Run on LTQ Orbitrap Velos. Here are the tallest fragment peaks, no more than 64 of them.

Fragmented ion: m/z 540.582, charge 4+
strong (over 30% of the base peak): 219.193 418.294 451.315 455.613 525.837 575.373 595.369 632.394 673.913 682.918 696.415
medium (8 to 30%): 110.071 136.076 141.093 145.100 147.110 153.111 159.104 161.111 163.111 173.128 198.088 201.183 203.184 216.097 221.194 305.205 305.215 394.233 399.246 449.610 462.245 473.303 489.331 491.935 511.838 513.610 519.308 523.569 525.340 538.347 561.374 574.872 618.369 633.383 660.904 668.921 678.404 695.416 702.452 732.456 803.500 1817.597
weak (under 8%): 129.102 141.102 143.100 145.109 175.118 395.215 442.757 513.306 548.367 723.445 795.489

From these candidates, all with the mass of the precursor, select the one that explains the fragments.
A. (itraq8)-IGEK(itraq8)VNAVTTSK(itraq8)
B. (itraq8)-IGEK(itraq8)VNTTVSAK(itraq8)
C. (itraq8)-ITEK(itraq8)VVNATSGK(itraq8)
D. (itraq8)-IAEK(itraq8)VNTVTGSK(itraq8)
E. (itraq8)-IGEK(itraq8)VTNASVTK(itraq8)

Final answer: D, (itraq8)-IAEK(itraq8)VNTVTGSK(itraq8). A count of matched b and y ions gives 5 for A, 4 for B, 5 for C, 13 for D and 3 for E.

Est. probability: 99%
Identified fragments: 525.837 b4^2, 696.415 y4, 575.373 b5^2, 595.369 y3, 673.913 b7-H2O^2, 632.394 b6^2, 451.315 y1, 682.918 b7^2, 418.294 b1, 538.347 y2, 305.215 whole tag, 489.331 b2, 678.404 y4-H2O, 198.088 int(NT-H2O), 216.097 int(NT), 618.369 b3, 732.456 b8^2, 633.383 int(AEK(itraq8)), 723.445 b8-H2O^2, 795.489 y5